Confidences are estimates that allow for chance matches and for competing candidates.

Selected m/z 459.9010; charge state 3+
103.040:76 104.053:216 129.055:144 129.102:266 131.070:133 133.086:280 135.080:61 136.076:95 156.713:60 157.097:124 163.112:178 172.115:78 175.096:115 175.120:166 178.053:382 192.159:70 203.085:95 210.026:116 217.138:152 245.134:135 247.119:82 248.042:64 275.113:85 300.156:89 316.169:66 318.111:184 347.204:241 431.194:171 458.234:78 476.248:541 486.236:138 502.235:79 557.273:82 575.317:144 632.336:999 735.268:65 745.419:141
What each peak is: 104.053 M immonium; 129.102 internal GV-CO; 157.097 internal GV; 175.120 y1; 203.085 internal MA; 217.138 a2; 245.134 b2; 300.156 internal LAD; 316.169 b3; 318.111 internal ADM; 347.204 y3; 431.194 b4; 458.234 y4-H2O; 476.248 y4; 575.317 y5; 632.336 y6; 745.419 y7
Proposed peptide: MLADMAIGVETAR 99%
Modifications: none; Elemental formula: C57H100N16O19S2; Monoisotopic mass: 1376.6792 Da; Matched intensity: 62%; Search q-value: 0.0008

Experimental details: Digestion of the proteins employed trypsin. For these measurements the instrument was Q Exactive and fragmentation was done by HCD.